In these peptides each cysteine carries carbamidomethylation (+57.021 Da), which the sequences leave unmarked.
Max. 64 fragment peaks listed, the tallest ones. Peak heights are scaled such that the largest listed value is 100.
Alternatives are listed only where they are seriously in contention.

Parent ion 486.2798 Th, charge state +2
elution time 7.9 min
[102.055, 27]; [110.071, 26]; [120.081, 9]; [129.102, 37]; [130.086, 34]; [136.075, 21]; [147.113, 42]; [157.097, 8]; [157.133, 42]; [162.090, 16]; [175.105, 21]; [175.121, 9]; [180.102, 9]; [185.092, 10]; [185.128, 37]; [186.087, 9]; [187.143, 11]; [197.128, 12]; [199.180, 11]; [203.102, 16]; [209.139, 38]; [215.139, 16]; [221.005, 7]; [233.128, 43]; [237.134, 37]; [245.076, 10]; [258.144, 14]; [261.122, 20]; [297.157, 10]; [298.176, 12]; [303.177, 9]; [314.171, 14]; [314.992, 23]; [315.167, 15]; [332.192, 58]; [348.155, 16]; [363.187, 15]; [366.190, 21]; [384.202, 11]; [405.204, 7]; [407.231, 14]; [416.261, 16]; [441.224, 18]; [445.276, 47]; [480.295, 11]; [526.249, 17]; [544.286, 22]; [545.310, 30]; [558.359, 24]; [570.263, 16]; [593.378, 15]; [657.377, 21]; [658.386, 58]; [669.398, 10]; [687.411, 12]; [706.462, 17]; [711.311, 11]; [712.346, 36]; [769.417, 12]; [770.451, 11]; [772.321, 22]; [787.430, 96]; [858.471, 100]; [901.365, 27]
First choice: IAELEIQR (prob. 0.35); else IAELELQR (prob. 0.30); else LAEIELQR (prob. 0.30)
I/L variants: identical fragment masses.
Measured neutral mass: 970.545 Da
Fragment ions under the best match:
[102.055, 27] (imm E); [110.071, 26] (?); [120.081, 9] (?); [129.102, 37] (?); [130.086, 34] (?); [136.075, 21] (?); [147.113, 42] (?); [157.097, 8] (?); [157.133, 42] (a2); [162.090, 16] (?); [175.105, 21] (?); [175.121, 9] (y1); [180.102, 9] (?); [185.092, 10] (?); [185.128, 37] (b2); [186.087, 9] (?); [187.143, 11] (?); [197.128, 12] (?); [199.180, 11] (?); [203.102, 16] (?); [209.139, 38] (?); [215.139, 16] (?); [221.005, 7] (?); [233.128, 43] (?); [237.134, 37] (?); [245.076, 10] (?); [258.144, 14] (?); [261.122, 20] (?); [297.157, 10] (?); [298.176, 12] (?); [303.177, 9] (y2); [314.171, 14] (b3); [314.992, 23] (?); [315.167, 15] (?); [332.192, 58] (?); [348.155, 16] (?); [363.187, 15] (?); [366.190, 21] (?); [384.202, 11] (?); [405.204, 7] (?); [407.231, 14] (?); [416.261, 16] (y3); [441.224, 18] (?); [445.276, 47] (?); [480.295, 11] (?); [526.249, 17] (?); [544.286, 22] (?); [545.310, 30] (y4); [558.359, 24] (?); [570.263, 16] (?); [593.378, 15] (?); [657.377, 21] (?); [658.386, 58] (y5); [669.398, 10] (?); [687.411, 12] (?); [706.462, 17] (?); [711.311, 11] (?); [712.346, 36] (?); [769.417, 12] (y6-H2O); [770.451, 11] (?); [772.321, 22] (?); [787.430, 96] (y6); [858.471, 100] (y7); [901.365, 27] (?)

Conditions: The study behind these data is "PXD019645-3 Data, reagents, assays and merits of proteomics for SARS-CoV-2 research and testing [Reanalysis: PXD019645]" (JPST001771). Experimental condition: material: cells. The digestion used trypsin. Data were collected on Orbitrap Fusion Lumos.